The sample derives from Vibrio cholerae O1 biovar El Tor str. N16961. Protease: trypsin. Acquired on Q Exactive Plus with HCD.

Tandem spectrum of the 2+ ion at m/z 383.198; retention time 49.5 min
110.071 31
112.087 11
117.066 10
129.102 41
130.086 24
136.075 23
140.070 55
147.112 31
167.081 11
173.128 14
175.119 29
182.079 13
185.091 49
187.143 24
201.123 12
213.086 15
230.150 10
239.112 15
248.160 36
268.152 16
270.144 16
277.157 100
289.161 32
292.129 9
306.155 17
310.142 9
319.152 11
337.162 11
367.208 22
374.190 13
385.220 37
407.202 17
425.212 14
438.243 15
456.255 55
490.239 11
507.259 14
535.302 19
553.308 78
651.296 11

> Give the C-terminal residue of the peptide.
Lysine, i.e. K.

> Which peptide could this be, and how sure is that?
[-17.0265]-QTPAHTK - confident

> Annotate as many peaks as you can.
147.112: y1 +K, 248.160: y2 +T, 385.220: y3 +H, 456.255: y4 +A, 553.308: y5 +P, 277.157: y5++, 213.086: b2 +[-17.0265]-QT, 310.142: b3 +P, 129.102: y1-H2O, 130.086: y1-NH3, 230.150: y2-H2O, 367.208: y3-H2O, 438.243: y4-H2O, 535.302: y5-H2O, 268.152: y5-H2O++, 292.129: b3-H2O, 185.091: a2, 374.190: p-H2O++, 239.112: internal-HT, 270.144: internal-TPA, 306.155: internal-PAH, 407.202: internal-TPAH, 110.071: imm(H)

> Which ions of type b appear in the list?
b2 and b3.